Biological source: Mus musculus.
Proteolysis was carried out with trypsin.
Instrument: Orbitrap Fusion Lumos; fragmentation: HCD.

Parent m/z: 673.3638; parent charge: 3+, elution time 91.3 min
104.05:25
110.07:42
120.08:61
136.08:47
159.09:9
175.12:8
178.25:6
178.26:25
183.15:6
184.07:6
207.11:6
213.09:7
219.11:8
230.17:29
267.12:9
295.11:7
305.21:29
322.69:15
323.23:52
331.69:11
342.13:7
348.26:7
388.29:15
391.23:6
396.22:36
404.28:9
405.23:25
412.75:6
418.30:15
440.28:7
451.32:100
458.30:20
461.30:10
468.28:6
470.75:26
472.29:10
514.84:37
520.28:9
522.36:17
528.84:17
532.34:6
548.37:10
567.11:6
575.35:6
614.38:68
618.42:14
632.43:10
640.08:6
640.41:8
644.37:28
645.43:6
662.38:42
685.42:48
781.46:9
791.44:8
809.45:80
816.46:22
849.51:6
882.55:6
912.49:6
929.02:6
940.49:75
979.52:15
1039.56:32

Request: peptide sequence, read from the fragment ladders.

The neutral mass calculated from the precursor m/z 673.3638 and charge 3+ is 2017.070 Da.

y ladder (C-terminus first), start = water + proton (19.018):
y1 451.32: +432.30 = K(+304.21)
y2 614.38: +163.06 = Y
y3 685.42: +71.04 = A
y4 816.46: +131.04 = M
y5 979.52: +163.06 = Y
The last y ion falls 1038.56 short of MH+, which corresponds to an unread stretch

b-ion series, N-terminus onward, starting at 1.007 (a proton):
b 461.30: +460.29 = a gap, perhaps R, or G + V, after taking off the terminal +304.21
b 575.35: +114.05 = N
b 662.38: +87.03 = S
b 809.45: +147.07 = F
b 940.49: +131.04 = M
b 1039.56: +99.07 = V

Reading, N- to C-terminus: {460.29}NSFMVYMAYK[TMTpro] (unresolved stretches are given as masses).

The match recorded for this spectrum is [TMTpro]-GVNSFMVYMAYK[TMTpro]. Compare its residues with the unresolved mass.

[TMTpro]-GV weighs 460.297, for the gap of 460.29.
The peptide's calculated mass is 2017.066 Da.

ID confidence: secure, 99%
Fragment annotation: 104.05 = immonium M, 120.08 = immonium F, 136.08 = immonium Y, 267.12 = internal-YM-CO, 295.11 = internal-YM, 305.21 = intact tag, 451.32 = y1, 461.30 = b2, 575.35 = b3, 614.38 = y2, 644.37 = b4-H2O, 662.38 = b4, 685.42 = y3, 781.46 = a5, 791.44 = b5-H2O, 809.45 = b5, 816.46 = y4, 912.49 = a6, 940.49 = b6, 979.52 = y5, 1039.56 = b7